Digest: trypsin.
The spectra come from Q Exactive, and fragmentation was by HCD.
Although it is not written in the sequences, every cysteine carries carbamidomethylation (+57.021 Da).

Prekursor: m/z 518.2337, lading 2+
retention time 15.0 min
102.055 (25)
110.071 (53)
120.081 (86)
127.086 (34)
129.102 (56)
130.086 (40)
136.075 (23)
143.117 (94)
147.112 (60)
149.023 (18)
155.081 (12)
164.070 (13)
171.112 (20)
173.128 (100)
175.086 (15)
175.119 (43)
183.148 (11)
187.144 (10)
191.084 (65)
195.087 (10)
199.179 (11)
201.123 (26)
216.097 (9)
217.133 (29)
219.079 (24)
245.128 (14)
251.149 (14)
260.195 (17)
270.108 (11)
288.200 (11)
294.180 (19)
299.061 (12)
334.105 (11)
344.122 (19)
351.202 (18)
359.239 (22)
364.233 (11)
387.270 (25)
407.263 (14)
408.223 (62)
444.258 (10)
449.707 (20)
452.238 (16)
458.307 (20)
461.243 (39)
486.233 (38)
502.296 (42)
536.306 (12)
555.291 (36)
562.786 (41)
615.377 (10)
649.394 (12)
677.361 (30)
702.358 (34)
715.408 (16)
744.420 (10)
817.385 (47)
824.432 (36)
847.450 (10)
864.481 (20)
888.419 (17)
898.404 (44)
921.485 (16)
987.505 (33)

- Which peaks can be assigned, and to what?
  [(147.112, "y1+"), (294.180, "y2+"), (351.202, "y3+"), (408.223, "y4+"), (555.291, "y5+"), (702.358, "y6+"), (817.385, "y7+"), (888.419, "y8+"), (219.079, "b2+"), (334.105, "b3+"), (129.102, "y1-H2O+"), (130.086, "y1-NH3+"), (155.081, "b2-CH4SO+"), (270.108, "b3-CH4SO+"), (191.084, "a2+"), (486.233, "precursor-CH4SO++"), (120.081, "F immonium")]

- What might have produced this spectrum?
  M(+15.99)ADFFGGFK (0.99)
Probably mixed in: SLIIHGADEIDIVR (3+, m/z 517.62): y1+ 175.119, b2+ 201.123, y3+ 387.270, y4+ 502.296, y5+ 615.377, y6+ 744.420, y9+ 987.505